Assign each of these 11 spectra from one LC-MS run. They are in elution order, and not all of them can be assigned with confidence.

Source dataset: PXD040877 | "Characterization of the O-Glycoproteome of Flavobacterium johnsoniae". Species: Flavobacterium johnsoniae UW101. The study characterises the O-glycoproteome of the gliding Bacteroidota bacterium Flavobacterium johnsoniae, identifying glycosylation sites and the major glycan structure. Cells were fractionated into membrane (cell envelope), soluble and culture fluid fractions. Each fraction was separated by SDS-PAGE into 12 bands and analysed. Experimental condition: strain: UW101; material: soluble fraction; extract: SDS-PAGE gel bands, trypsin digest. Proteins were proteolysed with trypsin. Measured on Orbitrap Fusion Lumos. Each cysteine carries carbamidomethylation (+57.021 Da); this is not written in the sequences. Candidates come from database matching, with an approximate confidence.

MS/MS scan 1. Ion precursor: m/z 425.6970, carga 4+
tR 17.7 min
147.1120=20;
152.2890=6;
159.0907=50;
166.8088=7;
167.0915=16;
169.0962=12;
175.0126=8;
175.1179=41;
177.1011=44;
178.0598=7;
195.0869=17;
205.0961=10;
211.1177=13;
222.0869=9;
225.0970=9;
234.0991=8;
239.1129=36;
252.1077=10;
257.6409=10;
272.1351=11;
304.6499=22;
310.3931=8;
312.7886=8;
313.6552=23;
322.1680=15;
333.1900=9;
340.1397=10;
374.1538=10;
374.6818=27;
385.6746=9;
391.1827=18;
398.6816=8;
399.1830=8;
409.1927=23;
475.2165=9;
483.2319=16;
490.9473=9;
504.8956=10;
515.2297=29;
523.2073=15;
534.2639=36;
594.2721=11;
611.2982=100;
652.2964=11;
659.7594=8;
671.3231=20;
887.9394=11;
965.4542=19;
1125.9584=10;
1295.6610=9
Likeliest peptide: KGFNSHPM(+15.99)NHGGSWK 90%
Elemental formula: C74H106N24O21S
Theoretical neutral mass: 1698.7685 Da
Precursor error: -5.6 ppm
Intensity explained: 24%
Fragment ions:
147.1120 y1
159.0907 imm W
169.0962 b2-NH3
252.1077 int. HGG
333.1900 b3
515.2297 b9++
534.2639 b5
671.3231 b6
965.4542 y9-CH4SO

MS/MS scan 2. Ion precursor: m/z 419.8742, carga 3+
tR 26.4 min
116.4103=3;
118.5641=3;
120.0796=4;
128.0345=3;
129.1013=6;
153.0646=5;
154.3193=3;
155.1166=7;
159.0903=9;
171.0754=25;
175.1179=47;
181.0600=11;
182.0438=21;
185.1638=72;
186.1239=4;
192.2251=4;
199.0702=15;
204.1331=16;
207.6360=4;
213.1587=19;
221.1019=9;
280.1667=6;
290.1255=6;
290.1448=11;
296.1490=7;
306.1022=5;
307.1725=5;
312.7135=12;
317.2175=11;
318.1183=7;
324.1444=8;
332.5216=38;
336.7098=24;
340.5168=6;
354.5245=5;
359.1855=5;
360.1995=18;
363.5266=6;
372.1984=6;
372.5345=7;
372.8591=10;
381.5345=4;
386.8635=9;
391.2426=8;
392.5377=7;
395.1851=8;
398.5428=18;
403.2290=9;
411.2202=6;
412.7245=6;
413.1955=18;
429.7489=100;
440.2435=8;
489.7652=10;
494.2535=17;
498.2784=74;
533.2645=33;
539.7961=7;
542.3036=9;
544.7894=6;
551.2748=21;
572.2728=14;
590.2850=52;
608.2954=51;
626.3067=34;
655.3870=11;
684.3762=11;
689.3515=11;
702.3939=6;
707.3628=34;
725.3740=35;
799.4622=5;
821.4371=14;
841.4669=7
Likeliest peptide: DM(+15.99)HWLRIDR 99%
Elemental formula: C54H84N18O15S
Theoretical neutral mass: 1256.6084 Da
Precursor error: -6.1 ppm
Intensity explained: 34%
Fragment ions:
159.0903 imm W
175.1179 y1
199.0702 b2-CH4SO
280.1667 y4++
290.1448 y2
332.5216 y7+++
336.7098 y5++
381.5345 y8+++
398.5428 prec-CH4SO+++
403.2290 y3
429.7489 y6++
489.7652 y7-NH3++
498.2784 y7++
542.3036 y4-NH3
655.3870 y5-NH3
841.4669 y6-NH3

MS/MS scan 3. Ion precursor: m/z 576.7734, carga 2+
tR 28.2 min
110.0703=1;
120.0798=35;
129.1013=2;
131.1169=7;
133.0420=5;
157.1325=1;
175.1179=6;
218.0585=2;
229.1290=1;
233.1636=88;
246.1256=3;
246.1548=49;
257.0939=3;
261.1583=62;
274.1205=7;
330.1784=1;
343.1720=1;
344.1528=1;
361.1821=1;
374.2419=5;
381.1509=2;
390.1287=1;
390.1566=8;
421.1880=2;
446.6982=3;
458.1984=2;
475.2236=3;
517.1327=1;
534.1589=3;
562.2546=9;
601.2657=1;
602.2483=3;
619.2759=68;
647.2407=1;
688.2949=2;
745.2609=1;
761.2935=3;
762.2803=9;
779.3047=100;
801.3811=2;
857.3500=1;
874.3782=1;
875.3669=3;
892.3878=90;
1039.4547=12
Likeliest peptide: LFLCGSNDAR 99%
Elemental formula: C48H77N15O16S
Theoretical neutral mass: 1151.5393 Da
Precursor error: -6.2 ppm
Intensity explained: 95%
Fragment ions:
120.0798 imm F
133.0420 imm C(cam)
175.1179 y1
218.0585 int. CG
229.1290 y2-NH3
233.1636 a2
246.1256 int. LC-CO
246.1548 y2
261.1583 b2
274.1205 int. LC
343.1720 y3-H2O
344.1528 y3-NH3
361.1821 y3
374.2419 b3
381.1509 y7-H2O++
390.1566 y7++
421.1880 int. FLC
446.6982 y8++
458.1984 y4-NH3
475.2236 y4
562.2546 y5
601.2657 y6-H2O
602.2483 y6-NH3
619.2759 y6
761.2935 y7-H2O
762.2803 y7-NH3
779.3047 y7
874.3782 y8-H2O
875.3669 y8-NH3
892.3878 y8
1039.4547 y9

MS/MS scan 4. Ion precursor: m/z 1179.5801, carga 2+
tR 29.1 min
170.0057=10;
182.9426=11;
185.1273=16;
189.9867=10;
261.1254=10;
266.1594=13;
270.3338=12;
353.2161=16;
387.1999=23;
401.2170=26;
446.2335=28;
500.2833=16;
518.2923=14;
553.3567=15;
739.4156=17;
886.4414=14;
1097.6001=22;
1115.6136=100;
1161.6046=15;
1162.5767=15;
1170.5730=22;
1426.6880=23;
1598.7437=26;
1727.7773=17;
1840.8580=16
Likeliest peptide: IAFSVIEGDQQTTNDADRIHK 90%
Elemental formula: C100H160N30O36
Theoretical neutral mass: 2357.1612 Da
Precursor error: -6.6 ppm
Intensity explained: 43%
Fragment ions:
185.1273 b2
266.1594 y2-H2O
401.2170 b4-H2O
500.2833 b5-H2O
518.2923 b5
553.3567 y4
739.4156 y6
1170.5730 y10
1426.6880 y12
1598.7437 y14
1727.7773 y15
1840.8580 y16

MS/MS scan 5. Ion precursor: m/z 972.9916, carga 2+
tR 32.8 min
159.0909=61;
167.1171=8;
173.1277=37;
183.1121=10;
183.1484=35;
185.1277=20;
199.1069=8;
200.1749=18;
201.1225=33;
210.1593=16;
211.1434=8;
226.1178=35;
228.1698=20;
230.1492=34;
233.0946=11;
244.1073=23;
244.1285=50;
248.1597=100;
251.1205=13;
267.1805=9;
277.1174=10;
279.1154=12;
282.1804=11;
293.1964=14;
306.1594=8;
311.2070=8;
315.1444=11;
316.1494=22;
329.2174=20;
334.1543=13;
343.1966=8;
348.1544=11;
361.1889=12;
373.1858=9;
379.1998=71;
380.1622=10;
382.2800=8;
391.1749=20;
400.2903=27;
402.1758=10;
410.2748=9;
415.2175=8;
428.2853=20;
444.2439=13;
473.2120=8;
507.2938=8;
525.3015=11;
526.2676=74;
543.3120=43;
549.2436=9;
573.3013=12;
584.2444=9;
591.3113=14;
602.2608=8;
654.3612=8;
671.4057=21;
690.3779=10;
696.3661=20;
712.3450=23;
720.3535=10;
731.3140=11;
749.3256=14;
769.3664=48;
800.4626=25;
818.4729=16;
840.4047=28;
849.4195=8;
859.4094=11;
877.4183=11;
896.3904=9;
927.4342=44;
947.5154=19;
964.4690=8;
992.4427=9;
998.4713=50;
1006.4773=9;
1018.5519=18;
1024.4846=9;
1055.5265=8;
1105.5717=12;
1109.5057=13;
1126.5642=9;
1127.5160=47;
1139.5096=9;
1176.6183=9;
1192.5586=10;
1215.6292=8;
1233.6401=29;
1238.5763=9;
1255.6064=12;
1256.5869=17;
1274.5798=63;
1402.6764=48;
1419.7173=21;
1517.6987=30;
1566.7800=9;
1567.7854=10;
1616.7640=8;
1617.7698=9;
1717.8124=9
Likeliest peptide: KVTVDKFEASAGWFMTK 99%
Elemental formula: C90H137N21O25S
Theoretical neutral mass: 1943.9815 Da
Precursor error: -6.6 ppm
Intensity explained: 78%
Fragment ions:
159.0909 imm W
173.1277 int. VT-CO
183.1121 int. VT-H2O
200.1749 a2
201.1225 int. VT
210.1593 b2-H2O
211.1434 b2-NH3
228.1698 b2
230.1492 y2-H2O
233.0946 int. MT
244.1073 int. GW
244.1285 int. DK
248.1597 y2
251.1205 int. FM-CO
277.1174 int. FE
279.1154 int. FM
306.1594 int. WF-CO
311.2070 b3-H2O
315.1444 int. AGW
316.1494 int. TVD
329.2174 b3
334.1543 int. WF
343.1966 int. VDK
348.1544 int. FEA
361.1889 y3-H2O
379.1998 y3
380.1622 int. FMT
391.1749 int. GWF
400.2903 a4
402.1758 int. SAGW
410.2748 b4-H2O
415.2175 int. VTVD
428.2853 b4
444.2439 int. TVDK
525.3015 b5-H2O
526.2676 y4
543.3120 b5
671.4057 b6
712.3450 y5
769.3664 y6
800.4626 b7-H2O
818.4729 b7
840.4047 y7
849.4195 b15++
859.4094 y15++
927.4342 y8
947.5154 b8
998.4713 y9
1018.5519 b9
1105.5717 b10
1109.5057 y10-H2O
1127.5160 y10
1176.6183 b11
1215.6292 b12-H2O
1233.6401 b12
1274.5798 y11
1402.6764 y12
1419.7173 b13
1517.6987 y13
1566.7800 b14
1567.7854 b14 13C
1616.7640 y14
1617.7698 y14 13C
1717.8124 y15

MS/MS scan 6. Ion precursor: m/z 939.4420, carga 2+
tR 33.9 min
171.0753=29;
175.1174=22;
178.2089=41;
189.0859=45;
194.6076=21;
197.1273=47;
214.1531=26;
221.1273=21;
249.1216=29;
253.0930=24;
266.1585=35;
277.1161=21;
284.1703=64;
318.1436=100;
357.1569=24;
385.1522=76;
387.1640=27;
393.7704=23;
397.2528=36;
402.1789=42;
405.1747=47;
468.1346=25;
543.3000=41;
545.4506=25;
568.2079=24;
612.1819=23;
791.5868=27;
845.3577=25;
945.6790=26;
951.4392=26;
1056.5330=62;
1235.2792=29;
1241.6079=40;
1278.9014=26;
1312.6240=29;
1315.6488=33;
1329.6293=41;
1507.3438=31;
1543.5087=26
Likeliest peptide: QLCFCIGETTAEALHK 90%
Elemental formula: C80H128N22O26S2
Theoretical neutral mass: 1876.8812 Da
Precursor error: -6.2 ppm
Intensity explained: 32%
Fragment ions:
214.1531 a2
266.1585 y2-H2O
284.1703 y2
385.1522 b3-NH3
397.2528 y3
402.1789 b3
468.1346 int. CFC
1056.5330 y10
1312.6240 y12-NH3
1329.6293 y12

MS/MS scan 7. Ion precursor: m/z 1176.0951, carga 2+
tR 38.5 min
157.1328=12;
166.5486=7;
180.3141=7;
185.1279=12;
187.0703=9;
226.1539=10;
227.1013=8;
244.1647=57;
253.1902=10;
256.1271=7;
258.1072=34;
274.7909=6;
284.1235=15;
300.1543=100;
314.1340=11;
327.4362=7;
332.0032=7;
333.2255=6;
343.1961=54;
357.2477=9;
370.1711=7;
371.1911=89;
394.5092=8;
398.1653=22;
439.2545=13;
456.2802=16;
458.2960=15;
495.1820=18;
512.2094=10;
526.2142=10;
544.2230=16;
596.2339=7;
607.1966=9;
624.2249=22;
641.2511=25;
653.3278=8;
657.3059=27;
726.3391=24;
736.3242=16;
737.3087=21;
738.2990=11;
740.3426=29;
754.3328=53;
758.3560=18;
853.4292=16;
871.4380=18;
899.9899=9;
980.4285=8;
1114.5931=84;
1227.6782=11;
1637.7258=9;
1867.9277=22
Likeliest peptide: IADAIPGENNELPESTEITLPK 90%
Elemental formula: C102H167N25O38
Theoretical neutral mass: 2350.1904 Da
Precursor error: -6.3 ppm
Intensity explained: 60%
Fragment ions:
157.1328 a2
185.1279 b2
226.1539 y2-H2O
244.1647 y2
258.1072 int. ADA
284.1235 int. PGE
300.1543 b3
314.1340 int. PES
343.1961 a4
357.2477 y3
371.1911 b4
398.1653 int. PGEN
458.2960 y4
512.2094 int. PGENN
544.2230 int. PESTE
641.2511 int. PGENNE
657.3059 int. PESTEI
1114.5931 y10
1227.6782 y11
1867.9277 y17

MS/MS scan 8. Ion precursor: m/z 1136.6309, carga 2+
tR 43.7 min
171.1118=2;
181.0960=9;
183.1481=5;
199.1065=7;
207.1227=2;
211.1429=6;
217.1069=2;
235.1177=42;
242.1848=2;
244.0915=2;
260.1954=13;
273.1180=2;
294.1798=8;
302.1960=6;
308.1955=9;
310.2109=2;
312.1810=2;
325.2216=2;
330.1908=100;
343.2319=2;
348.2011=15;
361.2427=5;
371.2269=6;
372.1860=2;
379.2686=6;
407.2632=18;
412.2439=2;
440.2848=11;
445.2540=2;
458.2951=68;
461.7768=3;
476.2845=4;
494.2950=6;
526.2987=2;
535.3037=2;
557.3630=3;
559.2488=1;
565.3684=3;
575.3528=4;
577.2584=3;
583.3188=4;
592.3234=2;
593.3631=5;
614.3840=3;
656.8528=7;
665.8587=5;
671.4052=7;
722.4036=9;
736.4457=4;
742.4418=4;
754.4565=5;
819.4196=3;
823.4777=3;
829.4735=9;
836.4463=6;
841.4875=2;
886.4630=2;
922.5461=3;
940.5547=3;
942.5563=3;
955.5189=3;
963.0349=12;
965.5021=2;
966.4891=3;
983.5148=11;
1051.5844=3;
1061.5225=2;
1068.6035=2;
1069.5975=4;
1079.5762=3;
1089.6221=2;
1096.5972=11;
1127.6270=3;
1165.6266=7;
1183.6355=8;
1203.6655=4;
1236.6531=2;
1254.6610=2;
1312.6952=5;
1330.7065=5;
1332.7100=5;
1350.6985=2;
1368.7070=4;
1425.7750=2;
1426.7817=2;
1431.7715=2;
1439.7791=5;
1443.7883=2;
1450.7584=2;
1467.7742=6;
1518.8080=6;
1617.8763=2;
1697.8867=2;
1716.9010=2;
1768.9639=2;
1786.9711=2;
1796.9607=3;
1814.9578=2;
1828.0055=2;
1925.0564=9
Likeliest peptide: HPLPPLVSVENFISAGGVPTLK 99%
Elemental formula: C106H170N26O29
Theoretical neutral mass: 2271.2627 Da
Precursor error: -6.8 ppm
Intensity explained: 80%
Fragment ions:
171.1118 int. PT-CO
181.0960 int. PT-H2O
183.1481 int. PL-CO
199.1065 int. PT
207.1227 a2
211.1429 int. PL
217.1069 b2-H2O
235.1177 b2
242.1848 y2-H2O
244.0915 int. EN
260.1954 y2
273.1180 int. SAGG
308.1955 int. PLP
310.2109 int. PLV
330.1908 b3-H2O
343.2319 y3-H2O
348.2011 b3
361.2427 y3
407.2632 int. PPLV
440.2848 y4-H2O
445.2540 b4
458.2951 y4
494.2950 int. PPLVS
557.3630 y5
583.3188 b11-H2O++
592.3234 b11++
593.3631 int. PPLVSV
614.3840 y6
656.8528 b12-H2O++
665.8587 b12++
671.4052 y7
722.4036 b13++
736.4457 b7-H2O
742.4418 y8
754.4565 b7
823.4777 b8-H2O
829.4735 y9
841.4875 b8
922.5461 b9-H2O
940.5547 b9
942.5563 y10
963.0349 y19++
1051.5844 b10-H2O
1069.5975 b10
1089.6221 y11
1127.6270 prec-H2O++
1165.6266 b11-H2O
1183.6355 b11
1203.6655 y12
1312.6952 b12-H2O
1330.7065 b12
1332.7100 y13
1425.7750 b13-H2O
1426.7817 b13-H2O 13C
1431.7715 y14
1443.7883 b13
1518.8080 y15
1617.8763 y16
1697.8867 b17-H2O
1786.9711 a18
1796.9607 b18-H2O
1814.9578 b18
1828.0055 y18
1925.0564 y19

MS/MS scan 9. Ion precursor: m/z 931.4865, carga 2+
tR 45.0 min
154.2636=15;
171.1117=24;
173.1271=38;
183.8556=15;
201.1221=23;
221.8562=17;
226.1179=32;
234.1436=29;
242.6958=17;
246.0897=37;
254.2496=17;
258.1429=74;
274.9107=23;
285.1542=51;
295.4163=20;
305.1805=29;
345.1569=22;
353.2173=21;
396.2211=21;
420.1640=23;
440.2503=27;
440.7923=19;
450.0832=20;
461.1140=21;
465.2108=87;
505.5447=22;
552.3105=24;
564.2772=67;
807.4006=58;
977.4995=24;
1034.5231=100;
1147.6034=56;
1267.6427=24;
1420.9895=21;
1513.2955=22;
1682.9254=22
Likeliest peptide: SLGINMVLGGIGSVVCASK 90%
Elemental formula: C79H140N22O25S2
Theoretical neutral mass: 1860.9801 Da
Precursor error: -11.6 ppm
Intensity explained: 64%
Fragment ions:
171.1117 int. LG
173.1271 a2
201.1221 b2
234.1436 y2
246.0897 int. NM
258.1429 b3
285.1542 int. GIN
305.1805 y3
345.1569 int. NMV
353.2173 b4-H2O
465.2108 y4
564.2772 y5
807.4006 y8
977.4995 y10
1034.5231 y11
1147.6034 y12

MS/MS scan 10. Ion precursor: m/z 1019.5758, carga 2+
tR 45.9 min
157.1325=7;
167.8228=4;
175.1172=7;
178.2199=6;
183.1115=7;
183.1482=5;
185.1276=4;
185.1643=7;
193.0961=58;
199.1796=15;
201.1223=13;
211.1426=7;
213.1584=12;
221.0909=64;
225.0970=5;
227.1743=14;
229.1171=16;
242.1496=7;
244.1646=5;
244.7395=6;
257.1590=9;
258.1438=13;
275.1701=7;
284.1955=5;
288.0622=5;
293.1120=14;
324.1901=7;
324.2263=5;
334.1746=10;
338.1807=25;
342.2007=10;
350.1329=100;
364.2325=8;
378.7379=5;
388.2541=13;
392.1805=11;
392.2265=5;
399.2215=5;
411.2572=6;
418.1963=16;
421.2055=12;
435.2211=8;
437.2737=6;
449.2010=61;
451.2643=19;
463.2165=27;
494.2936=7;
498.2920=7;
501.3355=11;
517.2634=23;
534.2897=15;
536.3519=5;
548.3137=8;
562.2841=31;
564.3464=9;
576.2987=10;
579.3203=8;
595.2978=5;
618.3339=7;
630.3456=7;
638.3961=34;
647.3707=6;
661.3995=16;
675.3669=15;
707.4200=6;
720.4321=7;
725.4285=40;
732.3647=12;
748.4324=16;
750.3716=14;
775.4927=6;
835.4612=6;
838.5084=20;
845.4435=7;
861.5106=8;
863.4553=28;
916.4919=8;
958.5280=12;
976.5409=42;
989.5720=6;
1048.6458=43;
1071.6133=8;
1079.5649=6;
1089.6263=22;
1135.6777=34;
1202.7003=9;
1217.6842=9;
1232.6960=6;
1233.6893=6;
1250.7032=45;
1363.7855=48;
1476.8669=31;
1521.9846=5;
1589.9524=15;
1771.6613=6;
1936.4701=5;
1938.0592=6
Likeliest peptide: GYEVLLLDSPIISHLIQK 99%
Elemental formula: C95H156N22O27
Theoretical neutral mass: 2037.1510 Da
Precursor error: -6.9 ppm
Intensity explained: 68%
Fragment ions:
183.1115 int. IS-H2O
183.1482 int. PI-CO
185.1643 int. VL-CO
193.0961 a2
199.1796 int. LL-CO
201.1223 int. IS
211.1426 int. PI
213.1584 int. VL
221.0909 b2
225.0970 int. SH
227.1743 int. LL
229.1171 int. EV
242.1496 int. IQ
257.1590 y2-H2O
258.1438 y2-NH3
275.1701 y2
293.1120 int. YE
324.1901 int. EVL-H2O
324.2263 int. PII
338.1807 int. ISH
342.2007 int. EVL
350.1329 b3
364.2325 int. HLI
388.2541 y3
392.1805 int. YEV
411.2572 int. SPII
421.2055 a4
449.2010 b4
451.2643 int. IISH
501.3355 y4
534.2897 a5
548.3137 int. PIISH
562.2841 b5
638.3961 y5
647.3707 a6
661.3995 int. PIISHL
675.3669 b6
707.4200 y6-H2O
725.4285 y6
838.5084 y7
1048.6458 y9
1135.6777 y10
1232.6960 y11-H2O
1233.6893 y11-H2O 13C
1250.7032 y11
1363.7855 y12
1476.8669 y13
1589.9524 y14

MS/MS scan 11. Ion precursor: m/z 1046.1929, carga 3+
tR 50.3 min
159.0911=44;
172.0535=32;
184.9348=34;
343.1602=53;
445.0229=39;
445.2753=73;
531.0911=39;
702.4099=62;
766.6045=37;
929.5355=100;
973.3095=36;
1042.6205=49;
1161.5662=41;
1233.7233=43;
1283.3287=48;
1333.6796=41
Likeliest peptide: INDIAEKDGFAVWDLYDELGGLSGIGQLK 60%
Fragment ions:
159.0911 imm W
343.1602 b3
445.2753 y4
702.4099 y7
929.5355 y10
1042.6205 y11